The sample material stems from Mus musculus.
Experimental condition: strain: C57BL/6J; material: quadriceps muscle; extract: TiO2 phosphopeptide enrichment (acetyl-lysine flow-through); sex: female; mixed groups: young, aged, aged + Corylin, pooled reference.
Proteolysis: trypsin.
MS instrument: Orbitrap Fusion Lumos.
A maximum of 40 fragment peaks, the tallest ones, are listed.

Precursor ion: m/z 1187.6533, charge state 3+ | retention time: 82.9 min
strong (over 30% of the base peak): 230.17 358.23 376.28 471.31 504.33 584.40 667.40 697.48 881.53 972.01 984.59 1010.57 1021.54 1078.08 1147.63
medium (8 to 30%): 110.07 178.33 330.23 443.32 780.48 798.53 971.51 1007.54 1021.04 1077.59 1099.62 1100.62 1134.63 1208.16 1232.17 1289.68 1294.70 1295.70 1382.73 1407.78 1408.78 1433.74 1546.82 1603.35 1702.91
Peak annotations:
110.07,imm. H
230.17,whole tag
330.23,a1
358.23,b1
376.28,y1
443.32,a2
471.31,b2
504.33,y2
584.40,b3
667.40,y3
697.48,b4
780.48,y4
798.53,b5
881.53,y5
971.51,b16++
972.01,b16++ isotope
984.59,b7
1010.57,y6
1021.04,b17++
1021.54,b17++ isotope
1077.59,b18++
1099.62,b8
1100.62,b8 isotope
1147.63,y7
1294.70,y8
1295.70,y8 isotope
1382.73,b23-NH3++
1407.78,y9
1408.78,y9 isotope
Best match: [+229.1629]-QLLLTADDRVNPC[+45.9877]IGGVILFHETLYQK[+229.1629], secure
PTMs: a TMT 6/10/11-plex tag on the N-terminus, methylthio (MMTS) blocking on C13 and a TMT 6/10/11-plex tag on K27
Monoisotopic mass: 3559.9301 Da
Mass error: +2.2 ppm
Cleavages seen: 18 of 26
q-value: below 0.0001
Precursor neutral mass: 3559.938 Da